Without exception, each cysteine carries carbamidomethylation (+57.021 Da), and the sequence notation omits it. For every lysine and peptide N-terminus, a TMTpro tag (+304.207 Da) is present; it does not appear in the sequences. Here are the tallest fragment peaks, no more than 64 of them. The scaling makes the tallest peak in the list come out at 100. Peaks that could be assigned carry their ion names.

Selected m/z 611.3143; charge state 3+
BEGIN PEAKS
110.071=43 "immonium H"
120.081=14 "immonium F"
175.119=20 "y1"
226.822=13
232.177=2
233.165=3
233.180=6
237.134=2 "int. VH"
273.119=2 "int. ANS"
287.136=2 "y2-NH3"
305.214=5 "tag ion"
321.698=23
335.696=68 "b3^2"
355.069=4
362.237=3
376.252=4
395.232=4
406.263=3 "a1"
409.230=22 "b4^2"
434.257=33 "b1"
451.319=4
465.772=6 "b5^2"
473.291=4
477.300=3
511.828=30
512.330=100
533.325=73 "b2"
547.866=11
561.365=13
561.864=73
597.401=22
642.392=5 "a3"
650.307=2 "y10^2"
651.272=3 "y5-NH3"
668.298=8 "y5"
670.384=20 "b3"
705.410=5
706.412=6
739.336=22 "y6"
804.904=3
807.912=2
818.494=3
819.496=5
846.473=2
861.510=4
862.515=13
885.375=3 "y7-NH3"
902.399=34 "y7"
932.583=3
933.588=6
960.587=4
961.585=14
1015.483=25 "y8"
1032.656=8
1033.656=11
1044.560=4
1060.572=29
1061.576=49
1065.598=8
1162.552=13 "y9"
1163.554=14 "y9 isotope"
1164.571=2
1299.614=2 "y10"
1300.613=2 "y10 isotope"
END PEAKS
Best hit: EVHFLYANSYER (99%)
Modifications: only the fixed ones; Elemental formula: C78[13C]7H123N19[15N]2O24; Calculated monoisotopic mass: 1830.9225 Da; Mass error: -0.8 ppm; Observed mass: 1830.921 Da

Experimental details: Digest: trypsin. Data were collected on Orbitrap Fusion Lumos.